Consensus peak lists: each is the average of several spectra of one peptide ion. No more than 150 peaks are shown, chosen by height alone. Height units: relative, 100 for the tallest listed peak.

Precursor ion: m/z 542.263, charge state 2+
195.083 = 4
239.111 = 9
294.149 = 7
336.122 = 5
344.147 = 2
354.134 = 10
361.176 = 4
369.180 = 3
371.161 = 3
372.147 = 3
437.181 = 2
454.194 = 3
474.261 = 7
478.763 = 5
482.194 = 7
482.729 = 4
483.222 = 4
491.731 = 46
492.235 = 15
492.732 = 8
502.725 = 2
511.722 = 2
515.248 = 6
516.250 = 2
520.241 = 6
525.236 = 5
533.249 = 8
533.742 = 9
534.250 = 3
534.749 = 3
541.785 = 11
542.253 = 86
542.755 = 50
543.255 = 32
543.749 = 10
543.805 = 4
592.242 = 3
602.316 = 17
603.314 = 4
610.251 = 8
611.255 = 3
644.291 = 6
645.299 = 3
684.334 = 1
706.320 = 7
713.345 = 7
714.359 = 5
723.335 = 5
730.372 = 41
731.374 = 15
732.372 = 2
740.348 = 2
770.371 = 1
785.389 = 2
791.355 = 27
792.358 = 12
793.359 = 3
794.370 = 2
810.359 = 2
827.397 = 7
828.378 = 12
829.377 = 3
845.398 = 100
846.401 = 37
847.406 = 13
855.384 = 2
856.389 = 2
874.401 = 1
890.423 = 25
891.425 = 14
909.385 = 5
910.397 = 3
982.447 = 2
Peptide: THDQQLADR (near certain, 99%)
PTMs: none
Intensity explained: 79%
Backbone bonds with an ion: 7 of 8
Peak assignments: 361.176: y3; 474.261: y4; 602.316: y5; 730.372: y6; 845.398: y7; 982.447: y8; 491.731: y8(2+); 239.111: b2; 354.134: b3; 482.194: b4; 610.251: b5; 723.335: b6; 909.385: b8; 344.147: y3-17; 713.345: y6-17; 827.397: y7-18; 828.378: y7-17; 482.729: y8-18(2+); 483.222: y8-17(2+); 336.122: b3-18; 592.242: b5-18; 706.320: b6-17; 454.194: a4; 533.249: precursor-18(2+); 533.742: precursor-17(2+); 542.253: precursor(2+); 372.147: int. DQQ; 492.235: y8(2+)+i; 492.732: y8(2+)+2i; 534.250: precursor-17(2+)+i; 534.749: precursor-17(2+)+2i; 542.755: precursor(2+)+i; 543.255: precursor(2+)+2i; 543.749: precursor(2+)+3i; 603.314: y5+i; 611.255: b5+i; 714.359: y6-17+i; 731.374: y6+i; 732.372: y6+2i; 829.377: y7-17+i; 846.401: y7+i; 847.406: y7+2i; 910.397: b8+i

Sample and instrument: Sample organism: Zea mays. Fragmentation mode: CID.